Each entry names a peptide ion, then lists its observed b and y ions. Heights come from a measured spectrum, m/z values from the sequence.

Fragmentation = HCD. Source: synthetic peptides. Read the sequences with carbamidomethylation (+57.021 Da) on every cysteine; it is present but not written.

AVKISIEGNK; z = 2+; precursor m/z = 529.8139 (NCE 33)
147.113;190 [y1]
171.113;150 [b2]
261.156;150 [y2]
299.208;90 [b3]
318.177;410 [y3]
371.229;10 [b7++]
412.292;230 [b4]
444.761;589 [y8++]
447.220;290 [y4]
494.295;80 [y9++]
499.324;50 [b5]
560.304;150 [y5]
612.408;10 [b6]
647.336;999 [y6]
760.420;859 [y7]
888.515;430 [y8]

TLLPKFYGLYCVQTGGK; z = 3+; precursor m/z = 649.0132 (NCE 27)
147.113;30 [y1]
204.134;30 [y2]
215.139;999 [b2]
261.156;90 [y3]
295.169;20 [y6++]
328.223;200 [b3]
362.203;200 [y4]
375.184;140 [y7++]
456.716;270 [y8++]
460.766;20 [b8++]
490.262;250 [y5]
513.258;20 [y9++]
517.308;30 [b9++]
589.330;430 [y6]
598.839;10 [b10++]
700.439;20 [b6]
749.361;699 [y7]
760.882;120 [y13++]
809.408;929 [y14++]
863.503;30 [b7]
865.950;629 [y15++]
912.424;410 [y8]
920.524;190 [b8]
922.492;30 [y16++]
1025.508;30 [y9]
1033.608;180 [b9]
1082.530;80 [y10]
1196.671;50 [b10]
1245.593;60 [y11]
1392.662;80 [y12]
1520.757;10 [y13]

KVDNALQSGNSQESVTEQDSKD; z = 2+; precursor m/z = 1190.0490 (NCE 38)
228.171;129 [b2]
262.140;741 [y2]
343.198;516 [b3]
349.172;999 [y3]
464.199;580 [y4]
528.278;451 [b5]
592.257;451 [y5]
641.362;516 [b6]
721.300;548 [y6]
769.420;322 [b7]
822.348;967 [y7]
856.452;193 [b8]
921.416;161 [y8]
1008.448;451 [y9]
1027.517;226 [b10]
1137.491;161 [y10]

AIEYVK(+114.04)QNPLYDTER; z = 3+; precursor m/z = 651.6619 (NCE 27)
175.119;70 [y1]
185.128;509 [b2]
304.162;30 [y2]
314.171;260 [b3]
342.153;10 [y5++]
405.209;190 [y3]
447.222;340 [y7++]
477.234;120 [b4]
504.243;40 [y8++]
520.236;330 [y4]
530.775;20 [b8++]
568.273;20 [y9++]
576.303;90 [b5]
579.301;20 [b9++]
683.299;999 [y5]
689.341;350 [y10++]
738.876;210 [y11++]
796.384;150 [y6]
818.441;30 [b6]
820.407;210 [y12++]
884.929;280 [y13++]
893.436;729 [y7]
946.499;40 [b7]
1007.479;250 [y8]
1060.542;80 [b8]
1135.538;170 [y9]
1377.676;50 [y10]

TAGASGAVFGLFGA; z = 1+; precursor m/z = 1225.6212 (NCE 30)
173.092;83 [b2]
230.114;50 [b3]
294.145;616 [y3]
301.151;166 [b4]
388.183;100 [b5]
407.229;83 [y4]
445.204;383 [b6]
464.250;67 [y5]
516.241;999 [b7]
611.319;433 [y6]
615.310;833 [b8]
710.387;100 [y7]
762.378;283 [b9]
819.400;433 [b10]
932.484;333 [b11]
1079.552;67 [b12]

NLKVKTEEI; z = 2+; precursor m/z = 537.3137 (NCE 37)
132.102;549 [y1]
228.134;370 [b2]
261.145;170 [y2]
356.229;100 [b3]
423.750;260 [y7++]
455.298;390 [b4]
491.235;60 [y4]
619.330;589 [y5]
684.440;60 [b6]
718.398;659 [y6]
846.493;999 [y7]
942.525;70 [b8]
959.577;70 [y8]

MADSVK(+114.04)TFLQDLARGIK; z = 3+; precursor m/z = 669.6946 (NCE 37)
147.113;250 [y1]
159.113;90 [y3++]
203.085;480 [b2]
260.197;50 [y2]
317.218;140 [y3]
318.112;310 [b3]
329.224;60 [y6++]
405.144;140 [b4]
450.767;60 [y8++]
473.319;110 [y4]
504.212;30 [b5]
507.309;90 [y9++]
544.357;330 [y5]
580.843;90 [y10++]
631.367;260 [y11++]
657.441;719 [y6]
746.350;30 [b6]
752.436;639 [y12++]
772.468;879 [y7]
801.970;150 [y13++]
845.486;230 [y14++]
900.526;999 [y8]
902.999;210 [y15++]
938.518;170 [y16++]
994.466;50 [b8]
1013.610;639 [y9]
1160.679;649 [y10]
1261.726;879 [y11]
1503.864;140 [y12]